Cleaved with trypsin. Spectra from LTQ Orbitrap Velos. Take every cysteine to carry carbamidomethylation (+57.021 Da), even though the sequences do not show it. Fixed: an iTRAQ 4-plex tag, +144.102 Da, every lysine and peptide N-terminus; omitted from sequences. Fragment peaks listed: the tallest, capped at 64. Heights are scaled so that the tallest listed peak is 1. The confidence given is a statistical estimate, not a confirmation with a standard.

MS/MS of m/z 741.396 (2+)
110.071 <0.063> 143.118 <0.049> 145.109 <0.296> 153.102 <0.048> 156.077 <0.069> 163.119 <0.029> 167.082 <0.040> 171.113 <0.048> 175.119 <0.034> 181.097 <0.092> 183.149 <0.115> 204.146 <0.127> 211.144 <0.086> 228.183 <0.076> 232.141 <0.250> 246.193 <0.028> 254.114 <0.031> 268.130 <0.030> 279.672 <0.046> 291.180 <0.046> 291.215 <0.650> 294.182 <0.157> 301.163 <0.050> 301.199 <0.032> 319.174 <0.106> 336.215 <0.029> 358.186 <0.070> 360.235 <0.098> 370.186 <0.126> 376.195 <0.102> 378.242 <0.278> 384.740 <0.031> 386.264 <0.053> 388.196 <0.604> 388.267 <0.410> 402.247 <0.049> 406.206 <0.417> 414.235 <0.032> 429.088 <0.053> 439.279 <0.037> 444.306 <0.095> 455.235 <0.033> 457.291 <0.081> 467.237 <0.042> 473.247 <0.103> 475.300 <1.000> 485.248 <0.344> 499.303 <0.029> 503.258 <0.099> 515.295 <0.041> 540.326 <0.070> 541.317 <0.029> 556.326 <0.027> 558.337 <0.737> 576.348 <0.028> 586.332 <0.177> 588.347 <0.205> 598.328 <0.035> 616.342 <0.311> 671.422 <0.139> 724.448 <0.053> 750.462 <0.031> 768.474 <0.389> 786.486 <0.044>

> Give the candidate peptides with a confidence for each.
1) SSSPIPLT(ph)PSK	secure

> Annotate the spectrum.
* 475.300 = y3+
* 558.337 = y4-H3PO4+
* 291.215 = y1+
* 388.196 = b3-H2O+
* 406.206 = b3+
* 768.474 = y6-H3PO4+
* 485.248 = b4-H2O+
* 616.342 = b5+
* 145.109 = whole tag
* 232.141 = b1+
* 588.347 = a5+
* 671.422 = y5-H3PO4+
* 204.146 = a1+
* 183.149 = internal PI-CO
* 319.174 = b2+
* 376.195 = y5-H2O++
* 503.258 = b4+
* 360.235 = y2-H2O+
* 211.144 = internal PI
* 457.291 = y3-H2O+
* 301.163 = b2-H2O+
* 291.180 = a2+
* 598.328 = b5-H2O+
* 384.740 = y6-H3PO4++
* 336.215 = y5-H3PO4++

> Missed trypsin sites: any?
Missed cleavages: none.

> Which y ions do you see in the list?
y1 and y3.